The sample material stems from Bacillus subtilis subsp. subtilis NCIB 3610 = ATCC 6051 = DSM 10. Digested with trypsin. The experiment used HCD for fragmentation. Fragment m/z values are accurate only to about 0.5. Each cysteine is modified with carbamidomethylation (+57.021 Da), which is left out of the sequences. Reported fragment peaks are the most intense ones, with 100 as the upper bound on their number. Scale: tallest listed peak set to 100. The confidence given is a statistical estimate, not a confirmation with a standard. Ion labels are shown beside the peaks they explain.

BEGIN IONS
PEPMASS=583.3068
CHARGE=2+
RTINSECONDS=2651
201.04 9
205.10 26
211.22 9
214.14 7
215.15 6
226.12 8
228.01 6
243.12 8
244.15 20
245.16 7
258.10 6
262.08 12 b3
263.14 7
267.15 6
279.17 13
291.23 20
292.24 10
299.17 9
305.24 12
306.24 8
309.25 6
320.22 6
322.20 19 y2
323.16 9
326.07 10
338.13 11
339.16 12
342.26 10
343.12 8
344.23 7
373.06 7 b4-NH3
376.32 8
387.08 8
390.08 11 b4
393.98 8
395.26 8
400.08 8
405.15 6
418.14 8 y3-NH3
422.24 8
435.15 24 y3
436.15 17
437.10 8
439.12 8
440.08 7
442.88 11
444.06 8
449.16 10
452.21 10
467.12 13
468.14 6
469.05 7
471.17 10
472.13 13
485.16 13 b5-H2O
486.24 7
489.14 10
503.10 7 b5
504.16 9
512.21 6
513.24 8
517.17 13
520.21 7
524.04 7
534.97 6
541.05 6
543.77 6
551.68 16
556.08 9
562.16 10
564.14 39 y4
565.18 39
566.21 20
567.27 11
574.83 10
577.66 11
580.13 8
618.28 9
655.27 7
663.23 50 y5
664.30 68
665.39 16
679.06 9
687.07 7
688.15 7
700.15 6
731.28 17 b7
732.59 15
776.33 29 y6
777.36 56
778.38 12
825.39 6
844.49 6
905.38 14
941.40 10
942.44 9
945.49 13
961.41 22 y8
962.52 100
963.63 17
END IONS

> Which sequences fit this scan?
GM[Oxidation]GQIVELFR, probability 99%

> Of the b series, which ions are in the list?
b3, b4, b5 and b7.

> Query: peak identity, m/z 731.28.
The ion at m/z 731.28 is b7, corresponding to the first 7 residues (GMGQIVE), charge 1+.

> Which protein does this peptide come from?
SPbeta prophage-derived aminoglycoside N(3')-acetyltransferase-like protein YokD (yokD, O32003), residues 110 to 119.

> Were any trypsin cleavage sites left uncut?
No site was missed.